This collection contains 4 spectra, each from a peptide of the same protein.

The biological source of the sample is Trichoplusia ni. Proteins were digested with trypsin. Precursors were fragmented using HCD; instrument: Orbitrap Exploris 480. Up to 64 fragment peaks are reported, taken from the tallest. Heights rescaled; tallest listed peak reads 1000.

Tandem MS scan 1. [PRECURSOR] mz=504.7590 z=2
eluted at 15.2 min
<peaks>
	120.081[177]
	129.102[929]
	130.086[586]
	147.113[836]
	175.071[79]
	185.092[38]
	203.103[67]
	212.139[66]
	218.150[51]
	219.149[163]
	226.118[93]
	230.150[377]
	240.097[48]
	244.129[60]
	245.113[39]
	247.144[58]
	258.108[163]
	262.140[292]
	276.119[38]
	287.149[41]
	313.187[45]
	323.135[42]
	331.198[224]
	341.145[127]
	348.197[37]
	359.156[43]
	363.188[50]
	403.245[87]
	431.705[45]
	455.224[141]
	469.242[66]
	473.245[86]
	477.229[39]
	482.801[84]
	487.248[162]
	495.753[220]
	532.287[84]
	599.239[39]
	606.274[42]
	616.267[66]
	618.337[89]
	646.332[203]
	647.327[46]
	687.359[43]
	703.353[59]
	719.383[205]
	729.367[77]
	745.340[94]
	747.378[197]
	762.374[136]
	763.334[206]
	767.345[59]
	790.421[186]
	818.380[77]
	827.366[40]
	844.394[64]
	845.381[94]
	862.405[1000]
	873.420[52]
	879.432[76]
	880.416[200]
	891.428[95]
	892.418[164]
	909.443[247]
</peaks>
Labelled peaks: imm(F) (120.081) | y1-H2O (129.102) | y1-NH3 (130.086) | y1 (147.113) | a2 (219.149) | y2-H2O (244.129) | y2-NH3 (245.113) | b2 (247.144) | y2 (262.140) | y3 (363.188) | b3 (403.245) | b7²⁺ (431.705) | y7²⁺ (455.224) | y4 (477.229) | precursor-H2O²⁺ (495.753) | b4 (532.287) | y5 (606.274) | a5 (618.337) | b5 (646.332) | a6 (719.383) | b6-H2O (729.367) | b6 (747.378) | y6 (762.374) | b7-H2O (844.394) | b7-NH3 (845.381) | b7 (862.405) | y7-H2O (891.428) | y7-NH3 (892.418) | y7 (909.443)
Best hit: VFRENTDK, probability 99%

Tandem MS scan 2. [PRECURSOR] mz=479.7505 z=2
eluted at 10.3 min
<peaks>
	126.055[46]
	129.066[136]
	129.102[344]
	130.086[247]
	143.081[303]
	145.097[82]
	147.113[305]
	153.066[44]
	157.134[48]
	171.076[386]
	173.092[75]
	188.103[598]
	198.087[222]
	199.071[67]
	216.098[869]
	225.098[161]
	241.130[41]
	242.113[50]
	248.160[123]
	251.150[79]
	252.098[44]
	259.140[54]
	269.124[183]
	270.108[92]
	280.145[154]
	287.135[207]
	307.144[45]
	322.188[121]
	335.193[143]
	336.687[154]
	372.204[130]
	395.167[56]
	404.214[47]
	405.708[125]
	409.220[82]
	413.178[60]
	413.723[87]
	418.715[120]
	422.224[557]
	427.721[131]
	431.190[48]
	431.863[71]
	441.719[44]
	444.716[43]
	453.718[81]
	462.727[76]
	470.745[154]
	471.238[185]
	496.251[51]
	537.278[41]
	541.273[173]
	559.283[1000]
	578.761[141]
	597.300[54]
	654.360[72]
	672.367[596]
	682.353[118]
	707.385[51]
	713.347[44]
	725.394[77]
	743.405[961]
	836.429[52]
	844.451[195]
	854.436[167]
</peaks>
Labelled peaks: y1-H2O (129.102) | y1-NH3 (130.086) | int TA-CO (145.097) | y1 (147.113) | int TA (173.092) | a2 (188.103) | b2-H2O (198.087) | b2-NH3 (199.071) | b2 (216.098) | int HS (225.098) | y2 (248.160) | int IH (251.150) | a3 (259.140) | b3-H2O (269.124) | b3-NH3 (270.108) | y5²⁺ (280.145) | b3 (287.135) | int AIH (322.188) | y3 (335.193) | y6²⁺ (336.687) | y7²⁺ (372.204) | y4-H2O (404.214) | int AIHS (409.220) | int HSST (413.178) | y8-H2O²⁺ (413.723) | y4 (422.224) | precursor-H2O²⁺ (470.745) | precursor-NH3²⁺ (471.238) | b5 (537.278) | y5-H2O (541.273) | y5 (559.283) | y6-H2O (654.360) | y6 (672.367) | y7-H2O (725.394) | y7 (743.405) | y8 (844.451)
Best hit: NTAIHSSTK, probability 99%

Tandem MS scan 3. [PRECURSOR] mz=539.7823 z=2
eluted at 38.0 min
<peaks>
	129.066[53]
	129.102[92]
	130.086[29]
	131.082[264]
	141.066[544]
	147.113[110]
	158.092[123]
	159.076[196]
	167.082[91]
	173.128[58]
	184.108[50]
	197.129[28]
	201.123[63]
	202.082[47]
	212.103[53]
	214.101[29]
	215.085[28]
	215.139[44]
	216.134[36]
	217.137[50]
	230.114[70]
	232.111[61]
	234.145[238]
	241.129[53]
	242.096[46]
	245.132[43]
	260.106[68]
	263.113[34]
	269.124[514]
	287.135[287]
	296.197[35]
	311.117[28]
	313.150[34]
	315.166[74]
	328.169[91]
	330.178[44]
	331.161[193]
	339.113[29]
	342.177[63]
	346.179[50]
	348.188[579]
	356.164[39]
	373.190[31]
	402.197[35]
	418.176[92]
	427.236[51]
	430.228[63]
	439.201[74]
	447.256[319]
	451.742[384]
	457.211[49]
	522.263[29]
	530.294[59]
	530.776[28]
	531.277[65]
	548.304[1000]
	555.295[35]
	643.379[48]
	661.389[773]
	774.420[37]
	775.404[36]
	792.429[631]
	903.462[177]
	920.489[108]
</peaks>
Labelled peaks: y1-H2O (129.102) | y1-NH3 (130.086) | a2 (131.082) | b2-H2O (141.066) | y1 (147.113) | b2 (159.076) | int TV-CO (173.128) | int IT-H2O (197.129) | int TV (201.123) | int NS (202.082) | int TQ-H2O (212.103) | int IT (215.139) | y2-H2O (216.134) | int MI-CO (217.137) | int TQ (230.114) | int QM-CO (232.111) | y2 (234.145) | int MI (245.132) | int QM (260.106) | b3-H2O (269.124) | b3 (287.135) | int TVN (315.166) | int MIT-H2O (328.169) | y3-H2O (330.178) | y3-NH3 (331.161) | int MIT (346.179) | y3 (348.188) | int QMI (373.190) | int TVNS (402.197) | b4 (418.176) | y4-NH3 (430.228) | y4 (447.256) | y8-H2O²⁺ (451.742) | y5-H2O (530.294) | precursor-H2O²⁺ (530.776) | y5 (548.304) | y6-H2O (643.379) | y6 (661.389) | y7-H2O (774.420) | y7-NH3 (775.404) | y7 (792.429) | y8-NH3 (903.462) | y8 (920.489)
Best hit: GTQMITVNSK, probability 99%

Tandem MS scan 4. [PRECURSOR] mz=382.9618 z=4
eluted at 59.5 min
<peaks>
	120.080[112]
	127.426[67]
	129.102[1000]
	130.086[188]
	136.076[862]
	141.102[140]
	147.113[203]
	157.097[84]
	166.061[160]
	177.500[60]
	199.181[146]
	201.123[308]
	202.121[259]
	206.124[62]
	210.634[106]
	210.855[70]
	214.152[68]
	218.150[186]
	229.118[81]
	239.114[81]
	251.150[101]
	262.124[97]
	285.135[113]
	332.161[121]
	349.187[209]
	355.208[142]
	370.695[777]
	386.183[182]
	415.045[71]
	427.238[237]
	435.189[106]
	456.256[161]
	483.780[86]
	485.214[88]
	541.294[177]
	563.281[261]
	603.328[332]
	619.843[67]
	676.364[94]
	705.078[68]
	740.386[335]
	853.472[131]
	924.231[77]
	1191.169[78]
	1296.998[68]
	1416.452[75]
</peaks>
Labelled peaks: imm(F) (120.080) | y1-H2O (129.102) | y1-NH3 (130.086) | imm(Y) (136.076) | y1 (147.113) | int GV (157.097) | y2-NH3 (201.123) | y2 (218.150) | int DL (229.118) | int TH (239.114) | int IH (251.150) | int HF (285.135) | b3-NH3 (332.161) | b3 (349.187) | y3 (355.208) | y6²⁺ (370.695) | int HFT (386.183) | y7²⁺ (427.238) | int YGVD (435.189) | y4 (456.256) | y8²⁺ (483.780) | y9²⁺ (541.294) | b5 (563.281) | y5 (603.328) | b6 (676.364) | y6 (740.386) | y7 (853.472)
Best hit: KYGVDLIHFTHAK, probability 99%

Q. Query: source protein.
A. WD repeat-containing protein 82 (LOC113501566, A0A7E5WCY0).

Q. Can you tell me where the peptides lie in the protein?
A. VFRENTDK (17-24), GTQMITVNSK (54-63), KYGVDLIHFTHAK (64-76), NTAIHSSTK (77-85).

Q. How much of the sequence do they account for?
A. Together they cover 40 out of 315 residues (13%).